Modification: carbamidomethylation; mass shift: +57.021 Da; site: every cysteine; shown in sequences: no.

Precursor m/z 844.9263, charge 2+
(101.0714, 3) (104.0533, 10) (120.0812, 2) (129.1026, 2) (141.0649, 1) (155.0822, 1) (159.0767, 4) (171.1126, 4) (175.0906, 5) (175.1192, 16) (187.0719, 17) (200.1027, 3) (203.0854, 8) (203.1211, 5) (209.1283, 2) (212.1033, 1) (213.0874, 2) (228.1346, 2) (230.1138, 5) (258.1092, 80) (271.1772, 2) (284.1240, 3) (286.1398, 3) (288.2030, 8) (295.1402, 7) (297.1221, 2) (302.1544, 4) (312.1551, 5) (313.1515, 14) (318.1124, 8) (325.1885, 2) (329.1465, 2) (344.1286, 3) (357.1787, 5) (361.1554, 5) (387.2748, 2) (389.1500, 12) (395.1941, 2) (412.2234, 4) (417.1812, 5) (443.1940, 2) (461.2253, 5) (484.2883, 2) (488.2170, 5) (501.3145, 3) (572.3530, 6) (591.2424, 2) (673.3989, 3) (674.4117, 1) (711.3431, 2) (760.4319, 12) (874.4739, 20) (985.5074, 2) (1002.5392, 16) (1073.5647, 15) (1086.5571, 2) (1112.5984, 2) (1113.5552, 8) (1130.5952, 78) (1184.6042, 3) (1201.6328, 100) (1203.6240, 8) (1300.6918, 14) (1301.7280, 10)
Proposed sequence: ADAMVAGAQNSTANVLR (prob. 99%)
Calculated mass: 1687.8312 Da; Bonds covered: 15 of 16; Precursor neutral mass: 1687.838 Da; Order not shown by the fragments: A1-D2
Fragment matches: 101.07: imm(Q); 104.05: imm(M); 159.08: a2; 171.11: internal VA; 175.09: internal AM-CO; 175.12: y1; 187.07: b2; 200.10: internal AQ; 203.09: internal AM; 228.13: internal VAG; 230.11: a3; 258.11: b3; 271.18: y2-NH3; 288.20: y2; 302.15: internal AMV; 318.11: internal DAM; 361.16: a4; 387.27: y3; 389.15: b4; 417.18: internal DAMV; 484.29: y4-NH3; 488.22: b5; 501.31: y4; 572.35: y5; 673.40: y6; 760.43: y7; 874.47: y8; 985.51: y9-NH3; 1002.54: y9; 1073.56: y10; 1113.56: y11-NH3; 1130.60: y11; 1184.60: y12-NH3; 1201.63: y12; 1300.69: y13

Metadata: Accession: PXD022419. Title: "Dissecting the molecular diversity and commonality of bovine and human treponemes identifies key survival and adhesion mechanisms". Recorded for this sample: material: cell pellet. The sample was digested using trypsin. The data come from Q Exactive.